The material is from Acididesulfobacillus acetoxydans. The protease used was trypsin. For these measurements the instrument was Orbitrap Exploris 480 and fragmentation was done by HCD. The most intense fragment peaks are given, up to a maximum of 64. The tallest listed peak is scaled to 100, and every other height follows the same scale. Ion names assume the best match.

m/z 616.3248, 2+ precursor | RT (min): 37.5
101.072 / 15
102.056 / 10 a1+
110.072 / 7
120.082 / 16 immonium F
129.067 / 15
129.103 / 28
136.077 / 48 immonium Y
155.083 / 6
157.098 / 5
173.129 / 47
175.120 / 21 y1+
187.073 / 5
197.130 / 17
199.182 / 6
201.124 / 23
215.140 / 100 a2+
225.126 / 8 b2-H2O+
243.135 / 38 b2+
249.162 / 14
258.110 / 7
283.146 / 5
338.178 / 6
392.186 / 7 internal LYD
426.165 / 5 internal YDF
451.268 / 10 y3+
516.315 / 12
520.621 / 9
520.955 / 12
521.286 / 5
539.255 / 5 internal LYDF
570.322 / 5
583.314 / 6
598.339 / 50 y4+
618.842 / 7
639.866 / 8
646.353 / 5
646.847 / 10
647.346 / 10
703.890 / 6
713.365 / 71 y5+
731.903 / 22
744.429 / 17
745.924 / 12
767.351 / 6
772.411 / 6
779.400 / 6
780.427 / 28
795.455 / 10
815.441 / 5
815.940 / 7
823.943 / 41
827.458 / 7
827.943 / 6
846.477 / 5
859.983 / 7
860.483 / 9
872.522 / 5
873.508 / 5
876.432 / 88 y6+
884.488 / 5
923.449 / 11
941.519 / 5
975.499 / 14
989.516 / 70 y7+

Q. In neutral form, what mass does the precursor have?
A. By the relation M = (m/z − 1.00728) × 2, M is 1230.635 Da.

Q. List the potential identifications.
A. EILYDFLYR, probability 99%
Probable second peptide in the scan: GAEVYRDLAKEVLERV/3 at m/z 616.34, with b2+ 129.067, b3+ 258.110, y4+ 516.315, y6+ 744.429, y7+ 872.522, b9+ 975.499